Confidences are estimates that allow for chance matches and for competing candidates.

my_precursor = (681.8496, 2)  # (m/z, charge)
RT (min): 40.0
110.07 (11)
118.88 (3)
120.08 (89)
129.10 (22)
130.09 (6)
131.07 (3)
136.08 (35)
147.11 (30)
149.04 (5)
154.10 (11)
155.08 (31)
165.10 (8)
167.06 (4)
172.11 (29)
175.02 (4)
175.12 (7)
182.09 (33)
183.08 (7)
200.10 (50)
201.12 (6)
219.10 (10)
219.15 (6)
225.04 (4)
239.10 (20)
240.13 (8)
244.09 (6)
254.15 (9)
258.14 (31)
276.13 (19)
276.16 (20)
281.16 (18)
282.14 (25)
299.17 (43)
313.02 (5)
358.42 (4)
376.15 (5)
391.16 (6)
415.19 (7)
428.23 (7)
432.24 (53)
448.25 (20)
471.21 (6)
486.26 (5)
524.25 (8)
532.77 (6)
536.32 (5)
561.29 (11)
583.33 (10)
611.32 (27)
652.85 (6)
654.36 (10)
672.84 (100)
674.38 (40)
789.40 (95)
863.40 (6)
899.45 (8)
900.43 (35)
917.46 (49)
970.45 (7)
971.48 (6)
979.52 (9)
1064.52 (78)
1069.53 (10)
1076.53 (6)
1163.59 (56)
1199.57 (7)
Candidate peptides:
- QAVFQDLEGVEK | very high, 99%
Chemical formula: C60H95N15O21
Error: +1.4 ppm
Bonds covered: 9 of 11
Observed mass: 1361.685 Da
Residues the ladder does not order: Q1-A2, G9-V10
Annotated peaks: immonium F 120.08, y1-H2O 129.10, y1-NH3 130.09, y1 147.11, a2 172.11, b2-H2O 182.09, b2-NH3 183.08, b2 200.10, int QD 244.09, y2-H2O 258.14, int FQ 276.13, y2 276.16, b3-H2O 281.16, b3-NH3 282.14, b3 299.17, int FQD 391.16, int DLEG 415.19, b4-H2O 428.23, y4 432.24, y9-NH3++ 524.25, y9++ 532.77, y5 561.29, precursor-H2O++ 672.84, y6 674.38, y7 789.40, y8-H2O 899.45, y8-NH3 900.43, y8 917.46, b9-H2O 970.45, y9 1064.52, b10-H2O 1069.53, y10 1163.59, b11-NH3 1199.57

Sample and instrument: Sample species: Homo sapiens. Dissociation method: HCD.